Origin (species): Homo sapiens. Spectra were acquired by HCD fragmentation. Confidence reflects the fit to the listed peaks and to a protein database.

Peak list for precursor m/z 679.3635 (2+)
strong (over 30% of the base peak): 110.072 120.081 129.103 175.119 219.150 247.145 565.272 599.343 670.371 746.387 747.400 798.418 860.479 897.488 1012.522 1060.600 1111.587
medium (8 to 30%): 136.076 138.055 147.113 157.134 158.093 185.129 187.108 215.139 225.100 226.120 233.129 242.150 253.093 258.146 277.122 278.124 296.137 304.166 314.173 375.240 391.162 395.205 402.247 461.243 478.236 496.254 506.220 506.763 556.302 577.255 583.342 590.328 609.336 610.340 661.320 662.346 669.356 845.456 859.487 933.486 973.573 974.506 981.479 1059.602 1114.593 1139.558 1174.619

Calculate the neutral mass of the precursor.
From (m/z − 1.00728) × 2 we get 1356.712 Da.

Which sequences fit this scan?
FVVDVQSGHITR, 99%

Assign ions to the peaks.
175.119 is y1 | 583.342 is y5 | 670.371 is y6 | 798.418 is y7 | 897.488 is y8 | 1012.522 is y9 | 506.763 is y9++ | 1111.587 is y10 | 556.302 is y10++ | 247.145 is b2 | 461.243 is b4 | 158.093 is y1-NH3 | 219.150 is a2 | 215.139 is int IT | 314.173 is int VVD | 395.205 is int SGHI | 110.072 is imm H | 120.081 is imm F

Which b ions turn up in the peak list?
b2 and b4.

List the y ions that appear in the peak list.
y1, y5, y6, y7, y8, y9 and y10.

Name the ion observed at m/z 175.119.
m/z 175.119 corresponds to y1, i.e. the last residue (R), charge 1+.